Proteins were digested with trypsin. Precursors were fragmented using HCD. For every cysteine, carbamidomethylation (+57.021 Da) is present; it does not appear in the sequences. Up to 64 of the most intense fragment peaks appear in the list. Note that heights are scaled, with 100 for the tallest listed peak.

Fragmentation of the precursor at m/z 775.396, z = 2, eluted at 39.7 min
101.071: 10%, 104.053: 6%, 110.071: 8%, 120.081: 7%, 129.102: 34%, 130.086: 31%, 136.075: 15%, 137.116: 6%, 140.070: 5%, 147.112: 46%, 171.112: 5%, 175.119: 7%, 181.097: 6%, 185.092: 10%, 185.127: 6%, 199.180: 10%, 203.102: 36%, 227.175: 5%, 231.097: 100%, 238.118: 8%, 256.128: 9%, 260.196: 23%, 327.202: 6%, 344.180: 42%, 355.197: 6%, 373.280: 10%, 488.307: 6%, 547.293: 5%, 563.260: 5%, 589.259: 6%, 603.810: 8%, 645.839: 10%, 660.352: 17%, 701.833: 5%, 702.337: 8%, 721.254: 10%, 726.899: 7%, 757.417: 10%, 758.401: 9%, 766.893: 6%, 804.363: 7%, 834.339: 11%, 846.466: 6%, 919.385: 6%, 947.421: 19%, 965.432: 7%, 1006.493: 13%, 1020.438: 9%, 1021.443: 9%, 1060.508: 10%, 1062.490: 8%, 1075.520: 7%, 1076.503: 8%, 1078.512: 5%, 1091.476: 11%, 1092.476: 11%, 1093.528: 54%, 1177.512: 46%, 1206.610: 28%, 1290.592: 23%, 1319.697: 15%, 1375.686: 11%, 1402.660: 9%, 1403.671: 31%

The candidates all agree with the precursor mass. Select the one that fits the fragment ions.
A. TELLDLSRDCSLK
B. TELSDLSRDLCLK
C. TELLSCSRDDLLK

Pick C, TELLSCSRDDLLK.

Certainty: 0.99
Fragment matches:
231.097: b2
1093.528: y9
1177.512: b10
147.112: y1
344.180: b3
203.102: a2
129.102: y1-H2O
130.086: y1-NH3
1403.671: b12
1206.610: y10
260.196: y2
1290.592: b11
660.352: y11²⁺
1319.697: y11
1006.493: y8
1375.686: a12
199.180: LL-CO internal
373.280: y3
702.337: b12²⁺
1062.490: b9
603.810: y10²⁺
1076.503: y9-NH3
1075.520: y9-H2O
589.259: b10²⁺
846.466: y7
488.307: y4
227.175: LL internal